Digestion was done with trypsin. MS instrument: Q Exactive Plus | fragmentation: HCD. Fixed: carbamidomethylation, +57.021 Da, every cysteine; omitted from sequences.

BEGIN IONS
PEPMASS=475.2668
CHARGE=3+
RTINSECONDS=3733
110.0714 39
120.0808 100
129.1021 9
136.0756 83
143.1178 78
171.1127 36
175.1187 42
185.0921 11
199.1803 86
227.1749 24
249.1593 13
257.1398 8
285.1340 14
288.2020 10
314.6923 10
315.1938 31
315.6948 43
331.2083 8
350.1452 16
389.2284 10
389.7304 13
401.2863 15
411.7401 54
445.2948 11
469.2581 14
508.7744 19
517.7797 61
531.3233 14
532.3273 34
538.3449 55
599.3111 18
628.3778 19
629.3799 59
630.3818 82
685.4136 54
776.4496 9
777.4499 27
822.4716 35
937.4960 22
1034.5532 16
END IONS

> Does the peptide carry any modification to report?
No, none.

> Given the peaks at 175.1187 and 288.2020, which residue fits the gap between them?
The separation is 113.0833, consistent with leucine or isoleucine (L/I) at residue mass 113.0841.

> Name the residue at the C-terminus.
Arginine (R).

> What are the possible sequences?
- LLYPDHFHLLR (prob. 99%)

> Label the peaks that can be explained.
- immonium H, 110.0714
- immonium F, 120.0808
- immonium Y, 136.0756
- y1, 175.1187
- a2, 199.1803
- b2, 227.1749
- internal HF-CO, 257.1398
- internal HF, 285.1340
- y2, 288.2020
- internal PDH, 350.1452
- y3, 401.2863
- y6^2, 411.7401
- y7^2, 469.2581
- y8-H2O^2, 508.7744
- y8^2, 517.7797
- y4, 538.3449
- y9^2, 599.3111
- y5, 685.4136
- y6, 822.4716
- y7, 937.4960
- y8, 1034.5532